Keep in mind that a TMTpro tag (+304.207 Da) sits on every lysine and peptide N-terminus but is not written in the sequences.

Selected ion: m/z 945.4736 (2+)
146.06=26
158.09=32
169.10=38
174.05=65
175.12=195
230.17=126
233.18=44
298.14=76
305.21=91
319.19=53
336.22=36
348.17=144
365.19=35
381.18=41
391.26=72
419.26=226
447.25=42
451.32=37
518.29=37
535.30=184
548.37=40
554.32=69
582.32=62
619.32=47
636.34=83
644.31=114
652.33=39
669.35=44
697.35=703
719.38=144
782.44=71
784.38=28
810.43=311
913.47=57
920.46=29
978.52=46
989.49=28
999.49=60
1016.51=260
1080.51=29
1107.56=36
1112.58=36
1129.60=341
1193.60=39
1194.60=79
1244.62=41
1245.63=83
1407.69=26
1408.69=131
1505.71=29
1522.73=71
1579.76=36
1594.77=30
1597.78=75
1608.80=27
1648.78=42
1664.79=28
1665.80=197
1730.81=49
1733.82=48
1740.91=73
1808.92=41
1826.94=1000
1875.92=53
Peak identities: 158.09 -> y_1-17, 175.12 -> y_1, 298.14 -> int. PAE, 305.21 -> tag ion, 348.17 -> y_2-17, 365.19 -> y_2, 391.26 -> a_1, 419.26 -> b_1, 535.30 -> y_4, 554.32 -> a_2, 582.32 -> b_2, 619.32 -> y_5-17, 636.34 -> y_5, 669.35 -> a_3, 697.35 -> b_3, 719.38 -> y_6-64, 782.44 -> a_4, 810.43 -> b_4, 913.47 -> prec-64(2+), 978.52 -> b_6, 1016.51 -> y_9-64, 1080.51 -> y_9, 1107.56 -> b_7, 1129.60 -> y_10-64, 1193.60 -> y_10, 1244.62 -> y_11-64, 1407.69 -> y_12-64
Best match: NYDIPAEM[+15.9949]TGLW[+3.9949]R (prob. 90%)
Elemental formula: C77[13C]7H129N19[15N]2O26S; Monoisotopic mass: 1888.9314 Da; Share of listed intensity explained: 54%; Cleavages seen: 10 of 12; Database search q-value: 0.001; From protein: Chloride intracellular channel protein 5 (Clic5, Q8BXK9); Taxon: Mus musculus; Neutral mass: 1888.933 Da

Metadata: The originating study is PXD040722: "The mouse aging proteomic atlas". The sample was sourced from Mus musculus. Conditions of this sample: strain: C57BL/6J; genotype: wild type; mixed in run: ages 6, 15, 24 and 30 months. Protease used: trypsin. Data acquired on Orbitrap Fusion Lumos.